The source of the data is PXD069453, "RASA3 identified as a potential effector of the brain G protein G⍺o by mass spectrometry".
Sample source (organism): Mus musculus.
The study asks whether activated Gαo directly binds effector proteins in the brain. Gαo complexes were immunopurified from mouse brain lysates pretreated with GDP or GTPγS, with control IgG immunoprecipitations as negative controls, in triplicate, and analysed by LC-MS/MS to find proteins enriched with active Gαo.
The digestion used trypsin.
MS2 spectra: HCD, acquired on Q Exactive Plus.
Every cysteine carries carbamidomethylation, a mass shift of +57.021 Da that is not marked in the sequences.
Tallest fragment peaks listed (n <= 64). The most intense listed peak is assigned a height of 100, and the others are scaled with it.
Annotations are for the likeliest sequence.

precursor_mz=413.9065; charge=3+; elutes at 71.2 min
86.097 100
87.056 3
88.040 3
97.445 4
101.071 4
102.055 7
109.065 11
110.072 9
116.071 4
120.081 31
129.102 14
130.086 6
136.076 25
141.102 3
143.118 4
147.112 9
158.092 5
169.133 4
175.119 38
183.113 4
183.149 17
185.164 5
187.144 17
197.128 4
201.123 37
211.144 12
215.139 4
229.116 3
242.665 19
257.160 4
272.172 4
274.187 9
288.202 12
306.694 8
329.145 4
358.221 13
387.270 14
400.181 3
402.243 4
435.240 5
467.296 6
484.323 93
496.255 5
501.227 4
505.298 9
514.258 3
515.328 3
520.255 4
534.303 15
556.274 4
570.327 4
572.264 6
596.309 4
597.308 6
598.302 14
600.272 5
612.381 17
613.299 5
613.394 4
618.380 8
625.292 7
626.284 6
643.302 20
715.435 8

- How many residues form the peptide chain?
  It contains 11 residues.

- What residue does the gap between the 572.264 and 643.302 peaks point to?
  It works out to 71.038, which fits alanine (A) (residue mass 71.037).

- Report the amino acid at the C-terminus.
  R (arginine).

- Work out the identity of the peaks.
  [(86.097, "imm(L/I)"), (88.040, "a1"), (101.071, "imm(Q)"), (102.055, "imm(E)"), (158.092, "y1-NH3"), (175.119, "y1"), (183.149, "int(IP-CO)"), (211.144, "int(IP)"), (242.665, "y4++"), (257.160, "y2-NH3"), (274.187, "y2"), (329.145, "int(QEA)"), (387.270, "y3"), (400.181, "int(QEAA)"), (467.296, "y4-NH3"), (484.323, "y4"), (501.227, "b4"), (572.264, "b5"), (625.292, "b6-H2O"), (643.302, "b6")]

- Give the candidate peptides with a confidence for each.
  - DKQEAAIPLVR (prob. 0.98)

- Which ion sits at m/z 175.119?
  Ion: y1. m/z: 175.119. Corresponds to the last residue (R), charge 1+.

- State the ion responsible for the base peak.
  The signal at m/z 86.097 is annotated imm(L/I): the immonium ion of leucine or isoleucine.

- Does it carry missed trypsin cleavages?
  Missed after K2; count 1.